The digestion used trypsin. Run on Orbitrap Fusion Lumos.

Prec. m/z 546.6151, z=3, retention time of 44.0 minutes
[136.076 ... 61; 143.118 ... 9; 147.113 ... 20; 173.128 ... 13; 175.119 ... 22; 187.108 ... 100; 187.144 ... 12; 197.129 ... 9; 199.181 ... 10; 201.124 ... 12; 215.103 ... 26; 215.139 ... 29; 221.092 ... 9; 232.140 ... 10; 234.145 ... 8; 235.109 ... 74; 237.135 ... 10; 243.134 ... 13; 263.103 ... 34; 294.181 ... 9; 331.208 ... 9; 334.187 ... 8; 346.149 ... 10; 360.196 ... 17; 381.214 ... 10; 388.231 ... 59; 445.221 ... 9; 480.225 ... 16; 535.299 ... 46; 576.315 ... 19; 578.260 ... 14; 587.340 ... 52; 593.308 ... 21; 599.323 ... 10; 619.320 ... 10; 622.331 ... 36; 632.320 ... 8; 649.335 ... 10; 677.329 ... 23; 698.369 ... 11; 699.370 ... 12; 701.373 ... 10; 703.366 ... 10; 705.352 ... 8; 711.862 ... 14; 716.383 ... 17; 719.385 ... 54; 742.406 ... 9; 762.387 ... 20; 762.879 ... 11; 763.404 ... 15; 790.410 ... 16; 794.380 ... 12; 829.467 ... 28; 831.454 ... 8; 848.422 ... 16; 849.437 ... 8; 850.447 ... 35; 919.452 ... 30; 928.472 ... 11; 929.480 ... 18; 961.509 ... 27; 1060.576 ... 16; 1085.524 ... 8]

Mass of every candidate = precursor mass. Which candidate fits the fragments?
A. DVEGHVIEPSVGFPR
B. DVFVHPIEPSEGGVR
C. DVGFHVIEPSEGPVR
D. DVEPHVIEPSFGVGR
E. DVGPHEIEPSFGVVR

DVEPHVIEPSFGVGR, listed as D. b and y ion matches: 2 for A, 4 for B, 2 for C, 17 for D and 3 for E.

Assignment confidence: 99%
Marked peaks:
175.119,y1
187.108,a2
215.103,b2
215.139,internal IE-28
232.140,y2
235.109,internal SF
237.135,internal HV
243.134,internal IE
331.208,y3
334.187,internal PHV
360.196,y7^2
388.231,y4
535.299,y5
576.315,internal PHVIE
578.260,b5
599.323,y11^2
622.331,y6
649.335,a6
677.329,b6
701.373,y7-18
703.366,y13-18^2
719.385,y7
790.410,b7
848.422,y8
919.452,b8
961.509,y9
1060.576,y10
1085.524,b10-18